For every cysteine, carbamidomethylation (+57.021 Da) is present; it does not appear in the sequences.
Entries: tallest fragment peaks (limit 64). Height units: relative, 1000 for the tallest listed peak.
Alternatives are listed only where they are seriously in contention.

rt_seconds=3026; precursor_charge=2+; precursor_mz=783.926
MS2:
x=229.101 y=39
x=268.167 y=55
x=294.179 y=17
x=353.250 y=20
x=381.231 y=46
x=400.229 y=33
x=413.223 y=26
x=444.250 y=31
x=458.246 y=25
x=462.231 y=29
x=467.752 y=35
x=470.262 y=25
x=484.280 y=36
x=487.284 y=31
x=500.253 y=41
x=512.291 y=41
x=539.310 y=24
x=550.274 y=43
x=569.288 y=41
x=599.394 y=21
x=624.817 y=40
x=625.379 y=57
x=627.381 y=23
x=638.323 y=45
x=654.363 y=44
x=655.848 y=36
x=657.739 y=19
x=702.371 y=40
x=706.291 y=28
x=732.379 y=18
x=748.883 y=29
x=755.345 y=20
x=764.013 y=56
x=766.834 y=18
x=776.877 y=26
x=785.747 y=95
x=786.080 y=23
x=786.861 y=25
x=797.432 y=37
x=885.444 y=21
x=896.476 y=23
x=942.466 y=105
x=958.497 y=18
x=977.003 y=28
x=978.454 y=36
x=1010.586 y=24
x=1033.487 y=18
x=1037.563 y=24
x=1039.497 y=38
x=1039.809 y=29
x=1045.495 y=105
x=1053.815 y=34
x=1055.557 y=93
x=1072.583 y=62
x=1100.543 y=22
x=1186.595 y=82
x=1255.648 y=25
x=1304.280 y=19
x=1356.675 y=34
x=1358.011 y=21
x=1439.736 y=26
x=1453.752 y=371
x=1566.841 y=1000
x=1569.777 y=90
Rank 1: LPGLMIGYNLNSFK
Probability: 99%
Source protein: Cobalt-zinc-cadmium resistance protein CzcA (SAMN05444388_1253, A0A1M6Y2J2)
Residues: 1295-1308
Species: Flavobacterium johnsoniae
Precursor neutral mass: 1565.837 Da
Peptide ends: one end was not made by the enzyme
Stretches of unproven order: Y8-L10, N11-S12, F13-K14
Fragment assignments:
* 1566.84 = p
* 1453.75 = y13
* 942.47 = y8
* 1055.56 = y9
* 1186.60 = y10
* 1072.58 = b10
* 625.38 = b6
* 268.17 = b3
* 512.29 = b5
* 1356.68 = y12
* 1255.65 = b12-H2O
* 885.44 = y7
* 294.18 = y2

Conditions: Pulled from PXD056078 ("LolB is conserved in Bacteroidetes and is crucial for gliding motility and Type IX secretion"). The material is from Flavobacterium johnsoniae. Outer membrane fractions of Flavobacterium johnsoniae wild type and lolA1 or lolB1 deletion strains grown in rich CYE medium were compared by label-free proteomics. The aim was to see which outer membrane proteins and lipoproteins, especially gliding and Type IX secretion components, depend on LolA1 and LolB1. Digest: trypsin. For these measurements the instrument was timsTOF Pro.